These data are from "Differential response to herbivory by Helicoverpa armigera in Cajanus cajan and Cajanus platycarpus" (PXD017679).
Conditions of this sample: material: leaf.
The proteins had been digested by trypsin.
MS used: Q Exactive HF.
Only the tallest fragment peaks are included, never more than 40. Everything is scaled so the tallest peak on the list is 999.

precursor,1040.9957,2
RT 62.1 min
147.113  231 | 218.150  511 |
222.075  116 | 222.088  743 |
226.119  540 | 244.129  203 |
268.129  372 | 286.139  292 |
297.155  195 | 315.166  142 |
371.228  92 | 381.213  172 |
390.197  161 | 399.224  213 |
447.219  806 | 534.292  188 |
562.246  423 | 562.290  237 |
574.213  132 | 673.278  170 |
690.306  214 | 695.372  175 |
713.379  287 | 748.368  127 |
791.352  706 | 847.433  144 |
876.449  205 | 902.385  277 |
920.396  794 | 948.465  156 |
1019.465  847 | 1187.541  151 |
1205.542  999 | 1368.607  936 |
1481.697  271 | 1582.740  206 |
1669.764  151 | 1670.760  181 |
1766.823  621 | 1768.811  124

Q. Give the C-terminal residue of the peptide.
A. Lysine, i.e. K.

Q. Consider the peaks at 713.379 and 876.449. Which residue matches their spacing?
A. The separation is 163.070, consistent with tyrosine (Y) at residue mass 163.063.

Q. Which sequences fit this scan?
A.
1) ADKPSTLYWVETQDGGDAK - 99%

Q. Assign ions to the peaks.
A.
| m/z | ion |
|---|---|
| 147.113 | y1 |
| 218.150 | y2 |
| 244.129 | int. DK |
| 268.129 | int. PST-H2O |
| 286.139 | int. PST |
| 297.155 | b3-H2O |
| 315.166 | b3 |
| 390.197 | y4 |
| 399.224 | int. PSTL |
| 447.219 | y5 |
| 562.246 | y6 |
| 562.290 | int. PSTLY |
| 673.278 | y7-NH3 |
| 690.306 | y7 |
| 695.372 | b7-H2O |
| 713.379 | b7 |
| 748.368 | int. PSTLYW |
| 791.352 | y8 |
| 876.449 | b8 |
| 902.385 | y9-H2O |
| 920.396 | y9 |
| 1019.465 | y10 |
| 1187.541 | y11-H2O |
| 1205.542 | y11 |
| 1368.607 | y12 |
| 1481.697 | y13 |
| 1582.740 | y14 |
| 1669.764 | y15 |
| 1670.760 | y15 iso1 |
| 1766.823 | y16 |

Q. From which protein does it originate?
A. Probable glutamyl endopeptidase, chloroplastic (KK1_030772, A0A151RYR0), residues 404 to 422.